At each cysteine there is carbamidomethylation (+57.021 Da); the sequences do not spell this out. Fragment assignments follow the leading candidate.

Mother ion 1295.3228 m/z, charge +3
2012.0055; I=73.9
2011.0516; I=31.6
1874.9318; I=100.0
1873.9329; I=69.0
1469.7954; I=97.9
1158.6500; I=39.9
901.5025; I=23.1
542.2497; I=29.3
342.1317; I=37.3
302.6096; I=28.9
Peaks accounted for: y9 at 901.5025; y12 at 1158.6500; y15 at 1469.7954; y20 at 2011.0516; b17 at 1873.9329; int(PED) at 342.1317; int(PEDLS) at 542.2497; b17 M+1 at 1874.9318
Candidates, best first:
1. STFQPPRPWIASYADGVPEDLSPVDGSLVDIVAASAR - 60%
2. something unlisted - 40%
Observed mass: 3882.947 Da

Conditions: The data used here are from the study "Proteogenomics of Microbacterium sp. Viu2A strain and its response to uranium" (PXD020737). Organism(s): Microbacterium sp. Sample conditions: strain: Viu2A. Protease for the digest: trypsin. Data acquired on Q Exactive HF.